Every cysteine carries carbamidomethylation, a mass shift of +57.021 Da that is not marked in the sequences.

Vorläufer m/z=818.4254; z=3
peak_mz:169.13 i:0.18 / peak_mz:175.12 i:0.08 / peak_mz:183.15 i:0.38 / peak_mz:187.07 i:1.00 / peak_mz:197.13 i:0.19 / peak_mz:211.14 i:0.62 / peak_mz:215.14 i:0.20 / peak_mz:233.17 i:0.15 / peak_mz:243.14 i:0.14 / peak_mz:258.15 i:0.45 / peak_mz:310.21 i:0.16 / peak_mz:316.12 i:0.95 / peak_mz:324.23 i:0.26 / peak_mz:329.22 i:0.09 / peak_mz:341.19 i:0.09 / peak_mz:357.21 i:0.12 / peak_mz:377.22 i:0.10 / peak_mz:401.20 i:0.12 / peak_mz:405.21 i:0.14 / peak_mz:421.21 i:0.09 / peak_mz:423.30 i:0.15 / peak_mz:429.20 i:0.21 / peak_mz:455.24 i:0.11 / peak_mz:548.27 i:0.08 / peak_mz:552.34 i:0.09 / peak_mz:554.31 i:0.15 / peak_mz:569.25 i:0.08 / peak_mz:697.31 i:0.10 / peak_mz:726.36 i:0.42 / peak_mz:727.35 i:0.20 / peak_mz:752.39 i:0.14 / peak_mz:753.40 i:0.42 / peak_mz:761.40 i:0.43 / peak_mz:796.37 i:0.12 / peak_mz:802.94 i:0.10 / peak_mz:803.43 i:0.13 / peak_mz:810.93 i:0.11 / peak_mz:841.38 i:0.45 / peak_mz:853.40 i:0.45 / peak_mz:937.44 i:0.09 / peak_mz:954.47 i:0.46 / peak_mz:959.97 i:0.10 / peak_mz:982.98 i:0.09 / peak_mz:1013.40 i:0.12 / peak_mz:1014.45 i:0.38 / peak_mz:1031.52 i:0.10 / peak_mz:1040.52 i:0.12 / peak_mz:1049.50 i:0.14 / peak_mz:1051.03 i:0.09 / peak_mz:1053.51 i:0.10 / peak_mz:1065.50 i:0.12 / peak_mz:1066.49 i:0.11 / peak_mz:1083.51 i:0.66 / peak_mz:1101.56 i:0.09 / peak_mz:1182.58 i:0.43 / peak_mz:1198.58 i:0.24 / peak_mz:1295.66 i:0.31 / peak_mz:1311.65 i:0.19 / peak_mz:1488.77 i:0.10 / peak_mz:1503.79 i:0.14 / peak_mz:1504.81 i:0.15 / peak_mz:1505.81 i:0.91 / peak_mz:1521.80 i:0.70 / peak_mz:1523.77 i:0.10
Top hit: GEELFTGVVP[Oxidation]ILVELDGDVNGHK
ID confidence: 0.65
Runners-up: other, 0.35
Observed mass: 2452.254 Da
Identified fragments:
187.07 b2
215.14 internal EL-CO
243.14 internal EL
258.15 internal TGV
316.12 b3
341.19 y3
357.21 internal TGVV
401.20 a4
405.21 internal FTGV
429.20 b4
455.24 y4
554.31 y5
726.36 y7
752.39 y14-H2O 2+
761.40 y14 2+
810.93 y15 2+
841.38 y8
937.44 y9-NH3
954.47 y9
1065.50 y10-H2O
1066.49 y10-NH3
1083.51 y10
1182.58 y11
1295.66 y12
1503.79 y14-H2O
1521.80 y14

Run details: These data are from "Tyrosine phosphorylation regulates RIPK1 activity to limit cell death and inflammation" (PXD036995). The sample material stems from Homo sapiens. Proteolysis was carried out with trypsin. Mass spectrometer: Orbitrap Fusion. Fragmentation method: HCD.